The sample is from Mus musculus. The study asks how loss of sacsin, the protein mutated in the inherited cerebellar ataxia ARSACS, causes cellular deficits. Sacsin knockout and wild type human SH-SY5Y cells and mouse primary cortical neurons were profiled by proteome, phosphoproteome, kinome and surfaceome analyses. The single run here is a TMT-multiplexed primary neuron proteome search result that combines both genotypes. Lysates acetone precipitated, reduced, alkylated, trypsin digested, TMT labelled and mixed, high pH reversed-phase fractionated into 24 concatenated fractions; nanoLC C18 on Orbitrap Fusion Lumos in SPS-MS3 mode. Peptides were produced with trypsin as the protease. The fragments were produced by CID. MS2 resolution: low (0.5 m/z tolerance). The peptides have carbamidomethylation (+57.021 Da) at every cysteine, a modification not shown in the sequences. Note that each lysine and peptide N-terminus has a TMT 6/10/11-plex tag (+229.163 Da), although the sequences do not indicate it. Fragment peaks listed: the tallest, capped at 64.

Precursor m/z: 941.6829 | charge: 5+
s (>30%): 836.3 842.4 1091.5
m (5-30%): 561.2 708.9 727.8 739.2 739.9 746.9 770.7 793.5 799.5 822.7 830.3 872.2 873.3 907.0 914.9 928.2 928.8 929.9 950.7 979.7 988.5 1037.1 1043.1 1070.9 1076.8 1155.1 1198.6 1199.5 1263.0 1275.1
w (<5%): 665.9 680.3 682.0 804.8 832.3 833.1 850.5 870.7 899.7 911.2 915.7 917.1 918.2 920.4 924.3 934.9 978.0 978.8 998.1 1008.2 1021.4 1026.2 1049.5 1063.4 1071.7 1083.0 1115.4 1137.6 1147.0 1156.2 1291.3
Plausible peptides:
* TFPLCFDDHDPAVIHENASQPEVLVPIRLDMEIDGQK, good, 90%
Elemental formula: C203[13C]8H329N51[15N]2O64S2
Precursor mass error: +0.2 ppm
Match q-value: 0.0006
From protein: SWI/SNF-related matrix-associated actin-dependent regulator of chromatin subfamily B member 1 (Smarcb1, Q9Z0H3)
Residues: 163-199
Residues whose order the peaks leave open: T1-D10, P11-I14, H15-E16, N17-Q20, P21-V23, P26-D30, M31-D34, G35-K37
Fragment ions: y3 at 561.2; y7 at 1049.5; y12^2 at 822.7; y13^2 at 872.2; y21^2 at 1291.3; y27^3 at 1076.8; b10^2 at 739.2; b14^2 at 929.9; b20^3 at 842.4; b23^3 at 950.7; b24^3 at 988.5; b20-18^3 at 836.3; y18^3 or b18^3 at 770.7; b19^3 or y19^3 at 799.5; b27^3 or y17^2 at 1091.5; b19^2 or y19^2 at 1198.6; b20^2 or b31^3 at 1263.0